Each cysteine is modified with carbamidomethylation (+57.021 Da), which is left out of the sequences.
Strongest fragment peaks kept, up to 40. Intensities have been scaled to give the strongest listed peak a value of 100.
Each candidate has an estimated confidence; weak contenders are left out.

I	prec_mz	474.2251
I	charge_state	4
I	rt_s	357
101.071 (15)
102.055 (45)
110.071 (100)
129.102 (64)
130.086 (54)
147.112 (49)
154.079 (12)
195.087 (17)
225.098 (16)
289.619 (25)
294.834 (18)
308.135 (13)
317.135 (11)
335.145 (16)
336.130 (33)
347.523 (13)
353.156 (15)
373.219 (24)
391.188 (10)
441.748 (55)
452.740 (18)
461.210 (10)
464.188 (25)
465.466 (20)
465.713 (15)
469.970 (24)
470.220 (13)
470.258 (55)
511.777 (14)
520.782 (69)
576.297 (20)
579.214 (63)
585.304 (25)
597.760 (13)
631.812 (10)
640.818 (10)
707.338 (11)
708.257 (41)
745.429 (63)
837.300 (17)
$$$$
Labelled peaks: 147.112: y1 +K; 745.429: y7; 373.219: y7^2; 441.748: y8^2 +H; 294.834: y8^3; 470.258: y9^2 +G; 520.782: y10^2 +T; 347.523: y10^3; 585.304: y11^2 +E; 707.338: y13^2 +DE; 353.156: b3 +QSH; 129.102: y1-H2O; 130.086: y1-NH3; 511.777: y10-H2O^2; 576.297: y11-H2O^2; 640.818: y12-H2O^2; 335.145: b3-H2O; 336.130: b3-NH3; 464.188: b4-NH3; 579.214: b5-NH3; 289.619: b5-H2O^2; 708.257: b6-NH3; 837.300: b7-NH3; 101.071: a1; 469.970: precursor-NH3^4; 195.087: internal-GH; 225.098: internal-SH; 102.055: E immonium; 110.071: H immonium; 470.220: precursor-NH3^4 M+1
Potential peptides: {"QSHQDEETGHGQRGSIK": 0.99}
Modifications: none
Precursor neutral mass: 1892.871 Da
Order not fixed by the main ion series: Q1-H3, D5-E6, G11-I16

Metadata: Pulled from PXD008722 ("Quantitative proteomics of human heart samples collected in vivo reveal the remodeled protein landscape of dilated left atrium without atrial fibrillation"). The sample material stems from Homo sapiens. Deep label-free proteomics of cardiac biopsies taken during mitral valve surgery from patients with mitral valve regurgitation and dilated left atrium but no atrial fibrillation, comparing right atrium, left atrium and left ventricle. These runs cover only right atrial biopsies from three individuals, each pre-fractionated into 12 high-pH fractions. Experimental condition: material: right atrium biopsy; clinical group: mitral valve regurgitation; fraction: 2. Proteins were digested with trypsin. Instrument used: Q Exactive. Fragmentation used: HCD.